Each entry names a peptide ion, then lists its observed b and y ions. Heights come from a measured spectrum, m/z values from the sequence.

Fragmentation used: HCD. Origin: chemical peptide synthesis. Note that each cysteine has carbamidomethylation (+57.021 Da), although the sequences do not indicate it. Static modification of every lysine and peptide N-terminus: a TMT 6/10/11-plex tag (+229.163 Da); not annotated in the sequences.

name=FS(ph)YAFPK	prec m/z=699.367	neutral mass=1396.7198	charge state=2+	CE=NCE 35
#         m/z       abundance ion
1         376.28    130       y1
2         377.24    310       b1
3         473.33    1000      y2
4         544.24    60        b2
5         620.40    240       y3
6         691.43    190       y4
7         707.30    20        b3
8         778.34    90        b4
9         854.50    240       y5
10        925.41    110       b5
END

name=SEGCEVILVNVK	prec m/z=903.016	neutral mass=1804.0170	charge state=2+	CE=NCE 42
#         m/z       abundance ion
1         317.20    230       b1
2         376.28    700       y1
3         446.24    260       b2
4         475.34    260       y2
5         503.27    140       b3
6         589.39    390       y3
7         663.30    220       b4
8         688.46    220       y4
9         792.34    1000      b5
10        801.54    190       y5
11        891.41    870       b6
12        914.62    80        y6
13        1004.49   600       b7
14        1013.69   40        y7
15        1117.58   240       b8
16        1216.64   80        b9
17        1330.69   40        b10
END

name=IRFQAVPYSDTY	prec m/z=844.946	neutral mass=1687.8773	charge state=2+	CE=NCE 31
#         m/z       abundance ion
1         182.08    80        y1
2         283.13    150       y2
3         343.25    20        b1
4         472.80    340       b6^2+
5         485.19    20        y4
6         521.32    210       b7^2+
7         602.86    190       b8^2+
8         646.37    120       b9^2+
9         648.25    20        y5
10        703.89    1000      b10^2+
11        745.30    350       y6
12        754.41    210       b11^2+
13        774.48    40        b4
14        944.59    680       b6
15        1204.70   80        b8
16        1291.74   30        b9
17        1346.64   20        y11
18        1406.76   110       b10
END

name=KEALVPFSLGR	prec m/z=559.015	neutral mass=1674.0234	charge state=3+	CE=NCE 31
#         m/z       abundance ion
1         175.12    130       y1
2         232.14    20        y2
3         294.22    80        b1^2+
4         338.69    190       y6^2+
5         358.74    290       b2^2+
6         388.23    10        y7^2+
7         394.26    240       b3^2+
8         432.26    40        y4
9         450.80    640       b4^2+
10        500.33    1000      b5^2+
11        548.86    20        b6^2+
12        579.32    40        y5
13        622.39    70        b7^2+
14        665.91    100       b8^2+
15        676.38    460       y6
16        722.45    30        b9^2+
17        750.96    60        b10^2+
18        775.45    80        y7
19        888.53    50        y8
20        900.59    40        b4
21        959.57    60        y9
22        999.66    70        b5
23        1088.61   30        y10
END

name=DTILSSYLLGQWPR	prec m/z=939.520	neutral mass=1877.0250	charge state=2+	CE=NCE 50
#         m/z       abundance ion
1         175.12    290       y1
2         272.17    270       y2
3         345.20    1000      b1
4         446.24    730       b2
5         458.25    50        y3
6         559.33    500       b3
7         643.33    40        y5
8         672.41    280       b4
9         759.45    150       b5
10        846.48    140       b6
11        1009.54   50        b7
END

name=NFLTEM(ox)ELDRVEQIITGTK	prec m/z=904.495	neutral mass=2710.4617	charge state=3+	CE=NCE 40
#         m/z       abundance ion
1         344.21    1000      b1
2         376.28    580       y1
3         477.32    210       y2
4         491.28    830       b2
5         534.34    660       y3
6         604.37    560       b3
7         635.39    860       y4
8         687.42    460       y10^2+
9         705.41    370       b4
10        744.93    20        y11^2+
11        748.48    550       y5
12        801.47    110       y12^2+
13        834.46    410       b5
14        861.56    190       y6
15        866.00    80        y13^2+
16        981.49    40        b6
17        982.50    40        b14^2+
18        989.62    180       y7
19        1110.53   60        b7
20        1111.10   20        y17^2+
21        1118.66   110       y8
22        1217.73   230       y9
END

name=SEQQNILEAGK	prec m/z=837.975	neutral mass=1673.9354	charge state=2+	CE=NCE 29
#         m/z       abundance ion
1         317.20    230       b1
2         376.28    270       y1
3         433.30    630       y2
4         446.24    590       b2
5         504.33    1000      y3
6         574.30    430       b3
7         615.36    50        y9^2+
8         633.38    630       y4
9         702.36    410       b4
10        746.46    890       y5
11        816.40    590       b5
12        859.55    290       y6
13        929.49    620       b6
14        973.59    310       y7
15        1042.57   320       b7
16        1101.65   180       y8
17        1171.62   370       b8
18        1229.71   140       y9
19        1242.65   150       b9
20        1299.67   60        b10
21        1358.75   50        y10
END

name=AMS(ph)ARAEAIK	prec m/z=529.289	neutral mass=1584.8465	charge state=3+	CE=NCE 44
#         m/z       abundance ion
1         301.21    300       b1
2         376.28    1000      y1
3         432.25    180       b2
4         458.79    50        y6^2+
5         489.36    380       y2
6         494.31    150       y7^2+
7         560.40    400       y3
8         689.44    190       y4
9         760.48    170       y5
END

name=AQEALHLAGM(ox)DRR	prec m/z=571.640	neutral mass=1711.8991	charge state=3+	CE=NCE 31
#         m/z       abundance ion
1         166.11    552       y2^2+
2         175.12    689       y1
3         301.21    69        b1
4         331.22    862       y2
5         361.17    17        y6^2+
6         417.72    52        y7^2+
7         429.27    34        b2
8         440.25    1000      b6^2+
9         446.25    34        y3
10        486.25    69        y8^2+
11        496.79    431       b7^2+
12        532.31    276       b8^2+
13        558.31    328       b3
14        560.82    103       b9^2+
15        578.31    103       y10^2+
16        629.35    310       b4
17        634.34    52        b10^2+
18        650.30    52        y5
19        691.85    828       b11^2+
20        706.86    34        y12^2+
21        721.34    121       y6
22        742.43    811       b5
23        769.90    362       b12^2+
24        834.43    52        y7
25        879.49    121       b6
26        971.48    17        y8
27        992.57    34        b7
28        1063.61   17        b8
29        1382.69   69        b11
END